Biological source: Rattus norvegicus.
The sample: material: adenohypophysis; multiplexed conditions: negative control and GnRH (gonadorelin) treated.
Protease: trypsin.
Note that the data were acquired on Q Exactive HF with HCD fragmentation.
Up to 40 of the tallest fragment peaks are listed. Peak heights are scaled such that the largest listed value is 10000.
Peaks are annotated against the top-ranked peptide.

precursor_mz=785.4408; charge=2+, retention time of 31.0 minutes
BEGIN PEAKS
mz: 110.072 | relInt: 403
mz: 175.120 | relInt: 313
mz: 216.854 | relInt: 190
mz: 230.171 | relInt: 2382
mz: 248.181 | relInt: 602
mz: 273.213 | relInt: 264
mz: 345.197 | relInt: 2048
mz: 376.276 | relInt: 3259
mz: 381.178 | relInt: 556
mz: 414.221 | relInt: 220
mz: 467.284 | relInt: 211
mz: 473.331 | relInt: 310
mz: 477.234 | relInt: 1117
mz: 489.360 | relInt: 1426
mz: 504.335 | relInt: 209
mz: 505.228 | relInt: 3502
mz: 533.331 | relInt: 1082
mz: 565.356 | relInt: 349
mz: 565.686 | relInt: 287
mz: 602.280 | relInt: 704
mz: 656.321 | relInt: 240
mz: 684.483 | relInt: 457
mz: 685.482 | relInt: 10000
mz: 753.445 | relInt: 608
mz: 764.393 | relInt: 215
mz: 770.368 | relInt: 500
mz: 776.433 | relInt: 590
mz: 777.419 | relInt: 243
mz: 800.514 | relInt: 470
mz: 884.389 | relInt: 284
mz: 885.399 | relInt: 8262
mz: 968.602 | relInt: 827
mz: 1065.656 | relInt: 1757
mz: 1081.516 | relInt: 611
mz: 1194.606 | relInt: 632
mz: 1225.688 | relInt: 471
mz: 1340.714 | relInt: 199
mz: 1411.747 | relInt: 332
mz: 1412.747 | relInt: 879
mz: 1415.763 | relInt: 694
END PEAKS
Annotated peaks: 376.276 -> y1, 489.360 -> y2, 685.482 -> y4, 800.514 -> y5, 968.602 -> y7, 1065.656 -> y8, 533.331 -> y8++, 1225.688 -> y9, 345.197 -> b1, 505.228 -> b2, 602.280 -> b3, 770.368 -> b5, 885.399 -> b6, 1081.516 -> b8, 1194.606 -> b9, 477.234 -> a2, 776.433 -> precursor-H2O++, 381.178 -> int PPAD, 230.171 -> whole tag
Top candidate: (tmt)-DC(cam)PPADPVIK(tmt) 99%
Mods: a TMT 6/10/11-plex tag on the N-terminus, carbamidomethylation on C2 and a TMT 6/10/11-plex tag on K10; Mass error: +2.1 ppm; Share of listed intensity explained: 84%; Cleavages seen: 7 of 9; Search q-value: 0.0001; Residues whose order the peaks leave open: P4-A5, P7-V8